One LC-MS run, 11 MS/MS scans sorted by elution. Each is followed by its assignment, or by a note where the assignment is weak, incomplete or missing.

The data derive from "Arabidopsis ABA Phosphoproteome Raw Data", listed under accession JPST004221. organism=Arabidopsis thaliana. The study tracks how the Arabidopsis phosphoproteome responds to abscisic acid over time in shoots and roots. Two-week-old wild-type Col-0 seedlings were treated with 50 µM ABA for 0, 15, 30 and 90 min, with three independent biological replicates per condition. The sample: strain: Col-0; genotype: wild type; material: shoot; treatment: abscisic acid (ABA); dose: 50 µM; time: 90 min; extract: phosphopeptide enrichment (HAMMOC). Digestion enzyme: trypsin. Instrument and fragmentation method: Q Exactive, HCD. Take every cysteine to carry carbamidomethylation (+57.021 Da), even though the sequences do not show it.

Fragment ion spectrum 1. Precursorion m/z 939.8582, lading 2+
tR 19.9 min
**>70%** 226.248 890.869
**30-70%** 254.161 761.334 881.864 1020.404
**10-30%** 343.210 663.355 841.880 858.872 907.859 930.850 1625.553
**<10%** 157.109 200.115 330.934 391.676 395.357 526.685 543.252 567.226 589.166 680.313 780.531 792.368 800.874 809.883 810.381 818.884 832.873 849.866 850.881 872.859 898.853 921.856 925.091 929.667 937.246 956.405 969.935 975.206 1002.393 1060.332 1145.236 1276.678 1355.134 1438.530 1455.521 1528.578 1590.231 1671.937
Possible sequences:
1) RPSSDSM(+15.99)SSS(+79.97)PPGS(+79.97)PAR - likely
2) RPSSDS(+79.97)M(+15.99)SSSPPGS(+79.97)PAR - unlikely
3) RPSSDSM(+15.99)S(+79.97)SSPPGS(+79.97)PAR - unlikely
Localization is not certain.
Peak assignments (best match): 343.210 = y3, 567.226 = y5, 761.334 = y7, 1625.553 = y15, 254.161 = b2, 543.252 = b5, 157.109 = y1-H2O, 663.355 = y7-H3PO4, 1020.404 = b10-H3PO4, 1438.530 = b14-H3PO4, 890.869 = prec-H3PO4²⁺, 907.859 = prec-CH4SO²⁺, 930.850 = prec-H2O²⁺

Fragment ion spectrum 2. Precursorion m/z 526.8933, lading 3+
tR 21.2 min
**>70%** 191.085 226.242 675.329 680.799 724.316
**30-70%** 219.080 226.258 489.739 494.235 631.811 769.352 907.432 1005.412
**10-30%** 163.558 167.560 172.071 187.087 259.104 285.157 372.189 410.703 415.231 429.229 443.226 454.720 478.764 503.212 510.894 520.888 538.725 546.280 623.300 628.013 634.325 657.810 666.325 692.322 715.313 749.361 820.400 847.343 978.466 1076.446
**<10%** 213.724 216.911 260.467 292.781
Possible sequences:
1) MSGNLASAGSNS(+79.97)M(+15.99)KK - possible
2) MSGNLASAGS(+79.97)NSM(+15.99)KK - possible
Localization is not certain.
Peak assignments (best match): 847.343 = y7, 1005.412 = y9, 503.212 = y9²⁺, 1076.446 = y10, 538.725 = y10²⁺, 680.799 = y13²⁺, 724.316 = y14²⁺, 219.080 = b2, 749.361 = y7-H3PO4, 820.400 = y8-H3PO4, 410.703 = y8-H3PO4²⁺, 907.432 = y9-H3PO4, 978.466 = y10-H3PO4, 489.739 = y10-H3PO4²⁺, 546.280 = y11-H3PO4²⁺, 631.811 = y13-H3PO4²⁺, 675.329 = y14-H3PO4²⁺, 692.322 = y14-CH4SO²⁺, 715.313 = b8-NH3, 191.085 = a2, 494.235 = prec-H3PO4³⁺, 520.888 = prec-H2O³⁺, 172.071 = internal GN, 259.104 = internal SGN, 285.157 = internal GNL, 372.189 = internal SGNL

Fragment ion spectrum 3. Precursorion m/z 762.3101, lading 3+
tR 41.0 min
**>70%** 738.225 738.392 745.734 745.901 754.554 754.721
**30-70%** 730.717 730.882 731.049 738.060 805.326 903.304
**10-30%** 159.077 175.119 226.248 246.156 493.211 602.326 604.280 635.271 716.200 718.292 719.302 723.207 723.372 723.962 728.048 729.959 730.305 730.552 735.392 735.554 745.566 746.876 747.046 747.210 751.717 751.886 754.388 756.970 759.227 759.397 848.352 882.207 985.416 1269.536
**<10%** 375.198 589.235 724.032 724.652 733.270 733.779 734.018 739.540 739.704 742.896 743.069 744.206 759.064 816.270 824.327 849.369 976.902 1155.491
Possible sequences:
1) ASSGIEAHSDEANISNNMS(+79.97)DR - probable
Peak assignments: 175.119 = y1, 816.270 = y6, 903.304 = y7, 159.077 = b2, 1155.491 = b12, 1269.536 = b13, 635.271 = b13²⁺, 849.369 = b17²⁺, 718.292 = y6-H3PO4, 805.326 = y7-H3PO4

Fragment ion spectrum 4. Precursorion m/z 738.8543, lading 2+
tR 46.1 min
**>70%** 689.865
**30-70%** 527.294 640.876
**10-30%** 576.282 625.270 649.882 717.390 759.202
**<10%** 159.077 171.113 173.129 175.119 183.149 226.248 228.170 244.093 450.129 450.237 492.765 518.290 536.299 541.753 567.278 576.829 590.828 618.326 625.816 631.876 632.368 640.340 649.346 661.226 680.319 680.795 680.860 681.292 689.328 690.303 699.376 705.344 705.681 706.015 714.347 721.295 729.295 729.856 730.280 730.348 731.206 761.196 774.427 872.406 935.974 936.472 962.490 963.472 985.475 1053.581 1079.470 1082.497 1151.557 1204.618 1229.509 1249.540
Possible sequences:
1) KVPS(+79.97)LSSLSS(+79.97)RR - unlikely
2) KVPS(+79.97)LSSLS(+79.97)SRR - unlikely
3) KVPS(+79.97)LSS(+79.97)LSSRR - unlikely
4) KVPS(+79.97)LS(+79.97)SLSSRR - unlikely
Localization is not certain.
Peak assignments (best match): 175.119 = y1, 872.406 = y7, 985.475 = y8, 1249.540 = y10, 625.270 = y10²⁺, 228.170 = b2, 680.319 = y5-H2O, 774.427 = y7-H3PO4, 1151.557 = y10-H3PO4, 576.282 = y10-H3PO4²⁺, 625.816 = y11-H3PO4²⁺, 1204.618 = b11-H3PO4, 689.865 = prec-H3PO4²⁺, 729.856 = prec-H2O²⁺, 730.348 = prec-NH3²⁺

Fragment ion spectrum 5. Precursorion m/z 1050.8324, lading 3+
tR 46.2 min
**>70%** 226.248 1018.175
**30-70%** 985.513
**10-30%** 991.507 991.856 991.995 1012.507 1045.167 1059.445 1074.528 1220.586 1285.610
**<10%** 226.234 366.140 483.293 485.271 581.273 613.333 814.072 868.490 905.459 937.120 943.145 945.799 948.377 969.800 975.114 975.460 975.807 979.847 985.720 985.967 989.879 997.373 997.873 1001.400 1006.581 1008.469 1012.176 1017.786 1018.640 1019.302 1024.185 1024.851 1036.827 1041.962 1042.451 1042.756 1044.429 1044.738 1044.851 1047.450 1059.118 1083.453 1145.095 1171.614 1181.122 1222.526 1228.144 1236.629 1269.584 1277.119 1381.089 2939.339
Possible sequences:
1) KVQEQPHVEQESAFSTRPS(+79.97)PARPVS(+79.97)AK - possible
2) KVQEQPHVEQES(+79.97)AFSTRPSPARPVS(+79.97)AK - unlikely
3) KVQEQPHVEQESAFS(+79.97)TRPSPARPVS(+79.97)AK - unlikely
Localization is not certain.
Peak assignments (best match): 581.273 = y5, 905.459 = y8, 1269.584 = y22²⁺, 975.114 = y25³⁺, 485.271 = b4, 613.333 = b5, 991.507 = b17²⁺, 1285.610 = b22²⁺, 483.293 = y5-H3PO4, 1220.586 = y22-H3PO4²⁺, 1074.528 = b19-H3PO4²⁺, 1236.629 = b22-H3PO4²⁺, 1277.119 = b22-NH3²⁺, 1018.175 = prec-H3PO4³⁺, 1045.167 = prec-NH3³⁺

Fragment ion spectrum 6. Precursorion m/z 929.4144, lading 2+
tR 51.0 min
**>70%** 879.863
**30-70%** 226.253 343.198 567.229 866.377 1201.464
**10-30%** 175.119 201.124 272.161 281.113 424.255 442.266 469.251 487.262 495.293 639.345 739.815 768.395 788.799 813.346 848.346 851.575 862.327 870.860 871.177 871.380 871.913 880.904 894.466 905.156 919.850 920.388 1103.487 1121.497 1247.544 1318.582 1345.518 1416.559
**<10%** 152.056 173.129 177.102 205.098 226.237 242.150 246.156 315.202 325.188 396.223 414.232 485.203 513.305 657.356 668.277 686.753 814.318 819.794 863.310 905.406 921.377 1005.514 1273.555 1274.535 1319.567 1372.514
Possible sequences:
1) TVAAVAGSPGT(+79.97)PTTPGS(+79.97)AR - likely
2) TVAAVAGSPGT(+79.97)PTT(+79.97)PGSAR - unlikely
Localization is not certain.
Peak assignments (best match): 175.119 = y1, 246.156 = y2, 567.229 = y5, 668.277 = y6, 866.377 = y8, 1201.464 = y11, 1345.518 = y13, 1416.559 = y14, 201.124 = b2, 272.161 = b3, 343.198 = b4, 442.266 = b5, 513.305 = b6, 657.356 = b8, 469.251 = y5-H3PO4, 768.395 = y8-H3PO4, 1103.487 = y11-H3PO4, 1247.544 = y13-H3PO4, 1318.582 = y14-H3PO4, 325.188 = b4-H2O, 424.255 = b5-H2O, 495.293 = b6-H2O, 639.345 = b8-H2O, 894.466 = b11-H3PO4, 173.129 = a2, 315.202 = a4, 242.150 = internal VAA

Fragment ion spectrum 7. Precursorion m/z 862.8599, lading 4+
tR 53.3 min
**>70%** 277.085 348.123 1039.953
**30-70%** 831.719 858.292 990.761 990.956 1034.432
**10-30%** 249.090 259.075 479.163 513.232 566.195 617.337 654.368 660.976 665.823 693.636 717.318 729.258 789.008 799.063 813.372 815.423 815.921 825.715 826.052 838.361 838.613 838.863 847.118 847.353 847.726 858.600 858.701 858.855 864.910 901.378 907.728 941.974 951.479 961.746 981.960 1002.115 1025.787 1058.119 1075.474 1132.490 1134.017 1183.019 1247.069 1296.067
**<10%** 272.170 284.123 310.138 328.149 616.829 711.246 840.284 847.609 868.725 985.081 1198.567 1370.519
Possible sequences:
1) M(+15.99)EAMSYEPETNAPSS(+79.97)PYHPAGNRT(+79.97)PERPR - probable
2) M(+15.99)EAMSYEPETNAPS(+79.97)SPYHPAGNRT(+79.97)PERPR - unlikely
Localization is not certain.
Peak assignments (best match): 272.170 = y2, 654.368 = y5, 665.823 = y11²⁺, 1039.953 = y17²⁺, 693.636 = y17³⁺, 1075.474 = y18²⁺, 717.318 = y18³⁺, 1132.490 = y19²⁺, 1183.019 = y20²⁺, 789.008 = y20³⁺, 1296.067 = y22²⁺, 961.746 = y24³⁺, 990.761 = y25³⁺, 1034.432 = y26³⁺, 1058.119 = y27³⁺, 277.085 = b2, 348.123 = b3, 479.163 = b4, 566.195 = b5, 729.258 = b6, 858.292 = b7, 1370.519 = b12, 616.829 = y11-H3PO4²⁺, 815.423 = y14-H3PO4²⁺, 990.956 = y17-H3PO4²⁺, 1134.017 = y20-H3PO4²⁺, 1247.069 = y22-H3PO4²⁺, 259.075 = b2-H2O, 284.123 = b3-CH4SO, 711.246 = b6-H2O, 840.284 = b7-H2O, 249.090 = a2, 838.361 = prec-H3PO4⁴⁺, 858.600 = prec-NH3⁴⁺, 310.138 = internal PET-H2O, 328.149 = internal PET, 513.232 = internal PETNA, 815.921 = y14-H3PO4²⁺ M+1, 838.613 = prec-H3PO4⁴⁺ M+1, 838.863 = prec-H3PO4⁴⁺ M+2, 858.855 = prec-NH3⁴⁺ M+1

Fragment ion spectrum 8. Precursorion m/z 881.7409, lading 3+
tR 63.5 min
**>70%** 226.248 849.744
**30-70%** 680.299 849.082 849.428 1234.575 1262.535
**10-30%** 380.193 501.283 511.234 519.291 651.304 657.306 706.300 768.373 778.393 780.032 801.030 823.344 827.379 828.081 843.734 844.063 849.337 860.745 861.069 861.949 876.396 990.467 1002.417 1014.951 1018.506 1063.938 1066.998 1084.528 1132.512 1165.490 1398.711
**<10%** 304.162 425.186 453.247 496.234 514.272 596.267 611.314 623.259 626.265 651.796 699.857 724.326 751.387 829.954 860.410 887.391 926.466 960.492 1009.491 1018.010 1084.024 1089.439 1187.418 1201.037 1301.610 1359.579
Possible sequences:
1) IEHMDAGS(+79.97)PARPTPIPNGIEAM(+15.99)SR - probable
Peak assignments: 990.467 = y9, 1398.711 = y13, 699.857 = y13²⁺, 861.949 = y16²⁺, 1009.491 = y19²⁺, 1066.998 = y20²⁺, 1132.512 = y21²⁺, 1201.037 = y22²⁺, 801.030 = y22³⁺, 380.193 = b3, 511.234 = b4, 626.265 = b5, 623.259 = b11²⁺, 827.379 = b15²⁺, 876.396 = y8-NH3, 926.466 = y9-CH4SO, 829.954 = y16-CH4SO²⁺, 960.492 = y19-H3PO4²⁺, 1018.010 = y20-H3PO4²⁺, 823.344 = b8-H3PO4, 778.393 = b15-H3PO4²⁺, 849.082 = prec-H3PO4³⁺, 860.410 = prec-CH4SO³⁺, 860.745 = prec-CH4SO³⁺ M+1, 1018.506 = y20-H3PO4²⁺ M+1

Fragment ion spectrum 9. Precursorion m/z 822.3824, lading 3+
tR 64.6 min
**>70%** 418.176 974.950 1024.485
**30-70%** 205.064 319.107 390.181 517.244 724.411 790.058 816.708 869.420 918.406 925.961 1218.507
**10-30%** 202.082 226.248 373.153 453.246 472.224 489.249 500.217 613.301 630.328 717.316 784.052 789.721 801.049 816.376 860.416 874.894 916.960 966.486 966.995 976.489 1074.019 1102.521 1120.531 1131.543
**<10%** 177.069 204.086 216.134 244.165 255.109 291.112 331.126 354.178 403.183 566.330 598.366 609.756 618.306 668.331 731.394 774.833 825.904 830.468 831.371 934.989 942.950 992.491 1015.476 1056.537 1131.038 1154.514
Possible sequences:
1) M(+15.99)GNVVISSLDSKPGM(+15.99)SQS(+79.97)SSTLK - unlikely
2) M(+15.99)GNVVISSLDSKPGM(+15.99)SQSS(+79.97)STLK - unlikely
3) M(+15.99)GNVVISSLDSKPGM(+15.99)SQSSS(+79.97)TLK - unlikely
4) M(+15.99)GNVVISSLDSKPGM(+15.99)S(+79.97)QSSSTLK - unlikely
Localization is not certain.
Peak assignments (best match): 1218.507 = y11, 609.756 = y11²⁺, 717.316 = y13²⁺, 774.833 = y14²⁺, 831.371 = y15²⁺, 874.894 = y16²⁺, 918.406 = y17²⁺, 974.950 = y18²⁺, 1024.485 = y19²⁺, 1074.019 = y20²⁺, 1131.038 = y21²⁺, 205.064 = b2, 319.107 = b3, 418.176 = b4, 517.244 = b5, 630.328 = b6, 1120.531 = y11-H3PO4, 1154.514 = y11-CH4SO, 668.331 = y13-H3PO4²⁺, 825.904 = y16-H3PO4²⁺, 869.420 = y17-H3PO4²⁺, 925.961 = y18-H3PO4²⁺, 942.950 = y18-CH4SO²⁺, 992.491 = y19-CH4SO²⁺, 255.109 = b3-CH4SO, 354.178 = b4-CH4SO, 453.246 = b5-CH4SO, 500.217 = b5-NH3, 566.330 = b6-CH4SO, 613.301 = b6-NH3, 1015.476 = b10-NH3, 177.069 = a2, 291.112 = a3, 390.181 = a4, 489.249 = a5, 789.721 = prec-H3PO4³⁺, 801.049 = prec-CH4SO³⁺, 816.376 = prec-H2O³⁺, 816.708 = prec-NH3³⁺, 216.134 = internal SK, 403.183 = internal SSLD, 790.058 = prec-H3PO4³⁺ M+1, 1131.543 = y21²⁺ M+1

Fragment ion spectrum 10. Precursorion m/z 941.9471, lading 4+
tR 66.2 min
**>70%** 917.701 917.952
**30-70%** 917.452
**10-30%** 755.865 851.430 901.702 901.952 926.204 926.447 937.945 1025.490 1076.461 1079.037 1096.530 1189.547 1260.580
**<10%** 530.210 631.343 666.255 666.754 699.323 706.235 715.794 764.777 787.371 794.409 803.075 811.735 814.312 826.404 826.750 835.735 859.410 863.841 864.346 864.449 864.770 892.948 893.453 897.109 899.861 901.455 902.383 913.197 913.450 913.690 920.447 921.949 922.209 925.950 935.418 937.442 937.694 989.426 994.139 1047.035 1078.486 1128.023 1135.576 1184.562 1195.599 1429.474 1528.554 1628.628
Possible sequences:
1) S(+79.97)IADM(+15.99)IQRPHSAGNRPIAQDIHAISSDTSSEHAR - likely
2) SIADM(+15.99)IQRPHS(+79.97)AGNRPIAQDIHAISSDTSSEHAR - unlikely
Localization is not certain.
Peak assignments (best match): 787.371 = y7, 989.426 = y9, 1076.461 = y10, 1189.547 = y11, 1260.580 = y12, 699.323 = y13²⁺, 755.865 = y14²⁺, 811.735 = y23³⁺, 1128.023 = b20²⁺, 1184.562 = b21²⁺, 835.735 = b22³⁺, 859.410 = b23³⁺, 897.109 = b24³⁺, 913.450 = b8-H3PO4, 1079.037 = b20-H3PO4²⁺, 1135.576 = b21-H3PO4²⁺, 917.452 = prec-H3PO4⁴⁺, 925.950 = prec-CH4SO⁴⁺, 937.442 = prec-H2O⁴⁺, 937.694 = prec-NH3⁴⁺, 917.701 = prec-H3PO4⁴⁺ M+1, 917.952 = prec-H3PO4⁴⁺ M+2, 926.204 = prec-CH4SO⁴⁺ M+1, 926.447 = prec-CH4SO⁴⁺ M+2, 937.945 = prec-NH3⁴⁺ M+1

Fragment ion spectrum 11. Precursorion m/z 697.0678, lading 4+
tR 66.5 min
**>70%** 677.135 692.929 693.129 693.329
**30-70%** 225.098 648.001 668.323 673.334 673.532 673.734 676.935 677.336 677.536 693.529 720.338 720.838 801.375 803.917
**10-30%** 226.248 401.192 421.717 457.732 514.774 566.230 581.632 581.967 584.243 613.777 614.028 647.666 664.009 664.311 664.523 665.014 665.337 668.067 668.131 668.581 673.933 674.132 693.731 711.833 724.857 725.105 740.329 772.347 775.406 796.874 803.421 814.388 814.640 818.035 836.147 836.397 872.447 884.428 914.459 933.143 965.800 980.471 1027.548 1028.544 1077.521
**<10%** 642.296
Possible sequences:
1) SSHVSDSSHPPTLM(+15.99)IPSS(+79.97)PQSFHAR - unlikely
2) SSHVSDSSHPPTLM(+15.99)IPS(+79.97)SPQSFHAR - unlikely
3) S(+79.97)SHVSDSSHPPTLM(+15.99)IPSSPQSFHAR - unlikely
Localization is not certain.
Peak assignments (best match): 421.717 = y7²⁺, 740.329 = b14²⁺, 796.874 = b15²⁺, 836.397 = b16-H2O²⁺